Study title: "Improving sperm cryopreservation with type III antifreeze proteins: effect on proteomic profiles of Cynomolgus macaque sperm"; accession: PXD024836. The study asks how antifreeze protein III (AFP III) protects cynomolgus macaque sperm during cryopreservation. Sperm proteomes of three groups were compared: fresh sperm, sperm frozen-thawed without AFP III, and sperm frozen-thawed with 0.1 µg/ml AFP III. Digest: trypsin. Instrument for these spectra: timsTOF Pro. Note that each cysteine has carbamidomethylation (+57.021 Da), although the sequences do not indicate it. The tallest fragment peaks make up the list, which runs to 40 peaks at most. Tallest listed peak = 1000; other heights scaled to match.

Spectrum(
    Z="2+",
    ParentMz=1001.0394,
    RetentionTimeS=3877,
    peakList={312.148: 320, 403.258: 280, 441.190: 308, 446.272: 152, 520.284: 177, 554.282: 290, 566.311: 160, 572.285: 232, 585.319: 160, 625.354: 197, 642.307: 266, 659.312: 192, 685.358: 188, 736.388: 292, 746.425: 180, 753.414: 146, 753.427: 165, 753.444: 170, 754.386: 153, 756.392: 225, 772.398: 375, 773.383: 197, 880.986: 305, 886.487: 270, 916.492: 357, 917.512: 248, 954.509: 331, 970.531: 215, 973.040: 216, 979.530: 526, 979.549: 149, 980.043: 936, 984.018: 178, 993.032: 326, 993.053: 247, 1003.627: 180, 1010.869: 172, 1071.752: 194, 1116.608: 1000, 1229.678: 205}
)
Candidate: ELSELSLLSLYGIHK(+43.01)QK [very low, 25%]; else EISELSLLSLYGIHK(+43.01)QK [very low, 10%]; else another sequence or form [moderate, 65%]
Observed mass: 2000.064 Da
Assigned peaks, taking the likeliest candidate: 312.148 is b3-H2O, 441.190 is b4-H2O, 446.272 is y3, 554.282 is b5-H2O, 566.311 is y4-NH3, 572.285 is b5, 659.312 is b6, 736.388 is y6-NH3, 753.444 is y6, 754.386 is b7-H2O, 772.398 is b7, 916.492 is y7, 954.509 is b9-H2O, 1116.608 is y9, 1229.678 is y10